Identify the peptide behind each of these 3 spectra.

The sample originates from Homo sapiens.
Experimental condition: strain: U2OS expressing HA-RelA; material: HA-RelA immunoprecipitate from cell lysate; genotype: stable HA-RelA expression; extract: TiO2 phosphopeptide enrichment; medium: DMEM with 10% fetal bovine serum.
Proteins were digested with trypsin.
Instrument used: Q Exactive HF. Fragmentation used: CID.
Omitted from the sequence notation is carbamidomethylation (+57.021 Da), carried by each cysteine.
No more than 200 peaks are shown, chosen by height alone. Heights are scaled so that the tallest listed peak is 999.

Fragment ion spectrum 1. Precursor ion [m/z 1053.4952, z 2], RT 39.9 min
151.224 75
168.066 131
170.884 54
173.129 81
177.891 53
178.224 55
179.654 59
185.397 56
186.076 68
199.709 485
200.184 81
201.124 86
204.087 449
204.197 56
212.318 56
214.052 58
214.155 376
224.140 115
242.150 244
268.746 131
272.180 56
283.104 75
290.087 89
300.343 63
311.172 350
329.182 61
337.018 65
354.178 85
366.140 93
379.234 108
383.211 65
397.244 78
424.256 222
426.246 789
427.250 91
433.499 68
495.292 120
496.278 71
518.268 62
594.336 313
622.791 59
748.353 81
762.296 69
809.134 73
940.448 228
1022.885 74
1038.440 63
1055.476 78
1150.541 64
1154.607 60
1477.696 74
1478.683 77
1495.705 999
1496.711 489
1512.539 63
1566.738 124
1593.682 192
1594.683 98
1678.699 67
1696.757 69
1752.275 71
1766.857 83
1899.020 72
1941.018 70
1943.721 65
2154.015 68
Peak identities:
y4: 426.246
y15: 1593.682
b2: 242.150
b3: 329.182
y6-H3PO4: 594.336
y10-H3PO4: 940.448
y11-H3PO4: 1055.476
y15-H3PO4++: 748.353
y16-H3PO4: 1566.738
y18-H3PO4: 1766.857
b2-H2O: 224.140
b3-H2O: 311.172
b4-H2O: 424.256
b5-H2O: 495.292
b5-NH3: 496.278
a2: 214.155
int(IS-CO): 173.129
int(IS): 201.124
y4 iso1: 427.250
y15 iso1: 1594.683
Candidate: QISLAPETLDSSGDVS(ph)PGPR
Posterior probability: 0.90
Alternative assignments: n/a
Share of listed intensity explained: 41%

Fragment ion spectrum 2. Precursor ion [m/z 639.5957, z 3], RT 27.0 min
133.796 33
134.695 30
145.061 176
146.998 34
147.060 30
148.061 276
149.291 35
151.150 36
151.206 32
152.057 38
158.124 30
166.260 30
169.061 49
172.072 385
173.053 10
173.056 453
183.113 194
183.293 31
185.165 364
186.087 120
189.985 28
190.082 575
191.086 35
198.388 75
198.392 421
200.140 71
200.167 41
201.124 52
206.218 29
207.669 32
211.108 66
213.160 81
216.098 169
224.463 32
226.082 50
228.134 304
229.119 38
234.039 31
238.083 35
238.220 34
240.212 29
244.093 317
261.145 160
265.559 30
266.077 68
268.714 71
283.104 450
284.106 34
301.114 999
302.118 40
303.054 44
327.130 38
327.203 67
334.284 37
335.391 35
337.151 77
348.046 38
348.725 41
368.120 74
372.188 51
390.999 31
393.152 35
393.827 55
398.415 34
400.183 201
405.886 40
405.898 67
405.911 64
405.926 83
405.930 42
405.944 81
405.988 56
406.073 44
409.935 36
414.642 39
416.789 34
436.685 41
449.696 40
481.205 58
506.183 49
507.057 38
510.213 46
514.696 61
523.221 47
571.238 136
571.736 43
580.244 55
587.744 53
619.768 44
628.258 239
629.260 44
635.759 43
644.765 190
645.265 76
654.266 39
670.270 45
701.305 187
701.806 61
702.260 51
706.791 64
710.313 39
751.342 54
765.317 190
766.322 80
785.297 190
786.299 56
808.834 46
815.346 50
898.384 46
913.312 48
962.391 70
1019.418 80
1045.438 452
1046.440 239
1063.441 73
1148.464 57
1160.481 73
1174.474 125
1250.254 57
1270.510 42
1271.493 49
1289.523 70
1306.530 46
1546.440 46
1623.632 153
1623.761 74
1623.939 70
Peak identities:
y1: 148.061
y2: 261.145
y5: 628.258
y6: 765.317
y13++: 808.834
b2: 173.056
b3: 301.114
b4: 400.183
b11: 1289.523
y8-H3PO4: 962.391
y9-H3PO4: 1063.441
y11-H3PO4: 1306.530
y12-H3PO4++: 710.313
b3-H2O: 283.104
a2: 145.061
a4: 372.188
int(VIN): 327.203
int(HDD): 368.120
int(HDDL): 481.205
b3-H2O iso1: 284.106
b3 iso1: 302.118
y5 iso1: 629.260
y6 iso1: 766.322
Candidate: DGQVINETS(ph)QHHDDLE
Posterior probability: 0.85
Alternative assignments: DGQVINET(ph)SQHHDDLE (prob. 0.15)
Share of listed intensity explained: 31%

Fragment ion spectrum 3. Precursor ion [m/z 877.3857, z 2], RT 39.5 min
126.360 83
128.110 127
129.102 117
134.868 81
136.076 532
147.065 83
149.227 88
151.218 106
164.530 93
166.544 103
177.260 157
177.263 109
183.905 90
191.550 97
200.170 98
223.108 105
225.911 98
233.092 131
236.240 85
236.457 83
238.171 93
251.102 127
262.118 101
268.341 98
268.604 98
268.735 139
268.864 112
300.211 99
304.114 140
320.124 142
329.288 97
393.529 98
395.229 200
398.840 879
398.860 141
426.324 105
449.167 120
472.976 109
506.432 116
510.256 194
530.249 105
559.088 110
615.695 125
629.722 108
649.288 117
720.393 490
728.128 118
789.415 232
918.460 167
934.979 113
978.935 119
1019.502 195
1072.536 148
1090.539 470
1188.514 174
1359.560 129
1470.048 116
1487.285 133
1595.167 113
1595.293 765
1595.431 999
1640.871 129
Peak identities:
y3: 395.229
y4: 510.256
y6: 720.393
y10: 1188.514
b2: 251.102
y1-H2O: 129.102
y7-H3PO4: 789.415
y8-H3PO4: 918.460
y9-H3PO4: 1019.502
y10-H3PO4: 1090.539
b2-H2O: 233.092
b3-H2O: 320.124
b4-H2O: 449.167
a2: 223.108
int(SSE): 304.114
imm Y: 136.076
Candidate: YSSEVATES(ph)PLDFTK
Posterior probability: 0.98
Alternative assignments: n/a
Share of listed intensity explained: 33%